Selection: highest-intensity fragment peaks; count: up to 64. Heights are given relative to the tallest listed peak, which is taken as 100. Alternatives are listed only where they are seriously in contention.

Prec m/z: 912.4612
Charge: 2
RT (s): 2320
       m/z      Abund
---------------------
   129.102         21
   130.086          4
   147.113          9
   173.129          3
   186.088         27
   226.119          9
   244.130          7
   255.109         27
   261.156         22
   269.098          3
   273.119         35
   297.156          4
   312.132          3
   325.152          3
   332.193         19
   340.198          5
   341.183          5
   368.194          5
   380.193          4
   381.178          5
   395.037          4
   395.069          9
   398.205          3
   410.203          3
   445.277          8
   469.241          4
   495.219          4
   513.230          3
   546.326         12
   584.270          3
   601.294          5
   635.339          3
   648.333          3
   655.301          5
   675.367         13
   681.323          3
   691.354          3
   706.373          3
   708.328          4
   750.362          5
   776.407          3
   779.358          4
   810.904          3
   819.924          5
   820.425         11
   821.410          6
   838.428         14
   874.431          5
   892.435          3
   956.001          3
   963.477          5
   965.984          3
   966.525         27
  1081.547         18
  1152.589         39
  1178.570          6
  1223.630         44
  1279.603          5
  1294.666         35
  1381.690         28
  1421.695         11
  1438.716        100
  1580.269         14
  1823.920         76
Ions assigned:
* 147.113 = y1 +K
* 261.156 = y2 +N
* 332.193 = y3 +A
* 445.277 = y4 +L
* 546.326 = y5 +T
* 675.367 = y6 +E
* 838.428 = y7 +Y
* 966.525 = y8 +K
* 1081.547 = y9 +D
* 1152.589 = y10 +A
* 1223.630 = y11 +A
* 1294.666 = y12 +A
* 1381.690 = y13 +S
* 691.354 = y13++
* 1438.716 = y14 +G
* 776.407 = y15++ +L
* 819.924 = y16++ +S
* 186.088 = b2 +AN
* 273.119 = b3 +S
* 601.294 = b7
* 129.102 = y1-H2O
* 130.086 = y1-NH3
* 244.130 = y2-NH3
* 820.425 = y7-H2O
* 821.410 = y7-NH3
* 1421.695 = y14-NH3
* 255.109 = b3-H2O
* 368.194 = b4-H2O
* 513.230 = b6-NH3
* 584.270 = b7-NH3
* 655.301 = b8-NH3
* 681.323 = b14-H2O++
* 1823.920 = prec
Putative IDs: {"ANSLGSAAADKYETLANK": "99%"}
Modified residues: none
Monoisotopic mass: 1822.9061 Da
Error: +1.0 ppm
Cleavages seen: 16 of 17
Residues whose order the peaks leave open: A1-N2

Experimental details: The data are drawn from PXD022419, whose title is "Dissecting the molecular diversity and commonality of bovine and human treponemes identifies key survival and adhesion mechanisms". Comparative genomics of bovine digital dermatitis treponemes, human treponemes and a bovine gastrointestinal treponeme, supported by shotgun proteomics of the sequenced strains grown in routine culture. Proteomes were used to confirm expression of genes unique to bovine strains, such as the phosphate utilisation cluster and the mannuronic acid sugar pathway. Recorded for this sample: organism: Treponema phagedenis; material: cell pellet. The proteins were cleaved with trypsin. The instrument used was Q Exactive.